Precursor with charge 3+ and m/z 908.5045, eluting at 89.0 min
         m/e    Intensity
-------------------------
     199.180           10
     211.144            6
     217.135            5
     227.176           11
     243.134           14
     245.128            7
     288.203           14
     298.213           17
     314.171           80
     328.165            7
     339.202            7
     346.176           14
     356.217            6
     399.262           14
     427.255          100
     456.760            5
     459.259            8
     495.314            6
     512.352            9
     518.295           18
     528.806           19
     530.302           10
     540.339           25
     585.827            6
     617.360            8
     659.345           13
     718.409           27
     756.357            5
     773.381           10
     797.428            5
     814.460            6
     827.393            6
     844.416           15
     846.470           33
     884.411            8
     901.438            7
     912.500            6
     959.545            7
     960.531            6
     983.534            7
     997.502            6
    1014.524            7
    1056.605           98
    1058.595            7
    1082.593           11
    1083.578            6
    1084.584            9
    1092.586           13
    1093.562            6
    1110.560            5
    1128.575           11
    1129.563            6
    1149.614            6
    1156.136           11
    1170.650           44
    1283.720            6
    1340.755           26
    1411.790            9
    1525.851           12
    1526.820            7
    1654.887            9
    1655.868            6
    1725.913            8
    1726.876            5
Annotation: 199.180 = int II-CO; 211.144 = int IP; 217.135 = int PF-CO; 227.176 = int II; 243.134 = int LE; 245.128 = int PF; 288.203 = y2; 314.171 = b3; 328.165 = int PFT-H2O; 339.202 = int PIQ; 346.176 = int PFT; 356.217 = int LEI; 399.262 = a4; 427.255 = b4; 459.259 = int IPFT; 518.295 = y4; 528.806 = y9++; 540.339 = b5; 585.827 = y10++; 617.360 = y5; 659.345 = int PFTLAE; 718.409 = y6; 846.470 = y7; 959.545 = y8; 1056.605 = y9; 1083.578 = y20-H2O++; 1092.586 = y20++; 1170.650 = y10; 1340.755 = y12; 1411.790 = y13; 1654.887 = y15; 1725.913 = y16
Matches:
1. ALEIIPFTLAENAGLNPIQTVTELR: 0.99
Mods: none; Chemical formula: C123H203N31O38; Explained intensity: 73%; Bond coverage: 15 of 24; Protein: T-complex protein 1 subunit delta (PSYICH_LOCUS4729, A0A9P0GAJ2); Protein's organism: Psylliodes chrysocephalus; Peptide ends: one end was not made by the enzyme

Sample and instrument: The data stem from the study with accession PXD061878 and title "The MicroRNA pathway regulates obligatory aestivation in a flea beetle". Sampled organism(s): Psylliodes chrysocephalus. Whole bodies of four females pooled, urea/thiourea extraction, chloroform/methanol precipitation, trypsin digestion in RapiGest, C18 StageTip cleanup; nano-LC reversed phase on Q Exactive HF, data-dependent top-10 HCD, label-free quantification in MaxQuant. Conditions of this sample: material: whole body, adult females (pool of 4). The digestion used trypsin. Ion dissociation was performed by HCD.